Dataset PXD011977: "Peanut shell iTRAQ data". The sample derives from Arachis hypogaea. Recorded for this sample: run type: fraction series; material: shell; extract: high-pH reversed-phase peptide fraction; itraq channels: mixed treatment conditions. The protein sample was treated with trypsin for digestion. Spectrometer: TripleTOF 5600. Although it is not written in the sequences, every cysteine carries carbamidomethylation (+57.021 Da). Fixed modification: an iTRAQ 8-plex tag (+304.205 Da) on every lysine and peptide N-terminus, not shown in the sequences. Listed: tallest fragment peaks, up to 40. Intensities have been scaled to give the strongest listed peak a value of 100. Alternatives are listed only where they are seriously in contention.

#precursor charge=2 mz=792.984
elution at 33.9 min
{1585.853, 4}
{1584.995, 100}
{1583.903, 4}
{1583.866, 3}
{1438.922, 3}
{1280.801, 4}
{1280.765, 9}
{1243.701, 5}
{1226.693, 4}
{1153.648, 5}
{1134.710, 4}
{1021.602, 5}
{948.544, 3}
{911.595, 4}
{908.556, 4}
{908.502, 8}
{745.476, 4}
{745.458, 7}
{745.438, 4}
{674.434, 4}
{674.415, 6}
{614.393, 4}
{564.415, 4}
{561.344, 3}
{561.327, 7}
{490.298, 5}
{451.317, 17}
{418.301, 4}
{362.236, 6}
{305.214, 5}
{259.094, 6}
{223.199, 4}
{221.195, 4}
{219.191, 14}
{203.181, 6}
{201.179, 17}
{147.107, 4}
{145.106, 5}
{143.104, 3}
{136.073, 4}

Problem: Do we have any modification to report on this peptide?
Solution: No, there is none to report.

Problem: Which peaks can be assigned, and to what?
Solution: 451.317 (y1), 911.595 (y5), 362.236 (b1), 490.298 (b2), 561.327 (b3), 674.415 (b4), 745.458 (b5), 908.502 (b6), 1021.602 (b7), 1584.995 (parent), 136.073 (Imm-Y), 305.214 (intact tag)

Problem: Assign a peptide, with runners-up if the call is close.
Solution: GQALAYLLK [confident]

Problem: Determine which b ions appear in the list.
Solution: b1, b2, b3, b4, b5, b6 and b7.

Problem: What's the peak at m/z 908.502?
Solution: m/z 908.502 is due to b6, that is, the first 6 residues (GQALAY), charge 1+.

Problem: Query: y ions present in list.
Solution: y1 and y5.

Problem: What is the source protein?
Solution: Sucrose-phosphatase (Ahy_A02g005746, A0A445E7P4), residues 177 to 185.